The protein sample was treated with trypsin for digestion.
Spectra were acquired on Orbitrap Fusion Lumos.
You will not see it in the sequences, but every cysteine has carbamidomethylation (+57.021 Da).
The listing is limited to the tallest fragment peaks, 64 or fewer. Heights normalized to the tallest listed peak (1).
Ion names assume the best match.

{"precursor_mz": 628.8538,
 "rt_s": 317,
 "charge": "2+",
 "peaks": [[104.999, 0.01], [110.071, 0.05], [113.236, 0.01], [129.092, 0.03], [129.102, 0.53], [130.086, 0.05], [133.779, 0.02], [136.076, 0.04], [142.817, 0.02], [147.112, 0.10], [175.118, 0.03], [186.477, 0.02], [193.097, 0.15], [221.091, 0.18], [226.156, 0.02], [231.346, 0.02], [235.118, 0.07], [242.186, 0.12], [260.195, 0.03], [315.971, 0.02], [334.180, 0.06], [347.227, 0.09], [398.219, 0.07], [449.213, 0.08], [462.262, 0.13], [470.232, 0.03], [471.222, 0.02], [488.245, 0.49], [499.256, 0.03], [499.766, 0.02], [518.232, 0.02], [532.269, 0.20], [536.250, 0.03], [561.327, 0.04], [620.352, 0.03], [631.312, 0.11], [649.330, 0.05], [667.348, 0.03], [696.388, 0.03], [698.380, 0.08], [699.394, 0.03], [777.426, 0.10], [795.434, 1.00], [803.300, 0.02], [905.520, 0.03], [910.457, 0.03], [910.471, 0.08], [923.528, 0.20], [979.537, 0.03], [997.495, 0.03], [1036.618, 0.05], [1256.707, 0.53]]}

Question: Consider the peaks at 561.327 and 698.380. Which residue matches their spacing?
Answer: Measured gap 137.053 versus residue mass 137.059: a match to histidine (H).

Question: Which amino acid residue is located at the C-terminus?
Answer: That is lysine (K).

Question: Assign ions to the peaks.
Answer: y1 = 147.112, y2 = 260.195, y3 = 347.227, y5 = 561.327, y6 = 698.380, y7 = 795.434, y7++ = 398.219, y8 = 923.528, y9 = 1036.618, b2 = 221.091, b3 = 334.180, b6 = 696.388, b8 = 910.471, b9 = 997.495, b9++ = 499.256, y1-H2O = 129.102, y1-NH3 = 130.086, y2-H2O = 242.186, y8-H2O = 905.520, a2 = 193.097, internal KP = 226.156, internal PH = 235.118, internal PHVD = 449.213, internal PHVDSI = 649.330, immonium H = 110.071, immonium Y = 136.076

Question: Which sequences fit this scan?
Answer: {"GYIKPHVDSIK": "99%"}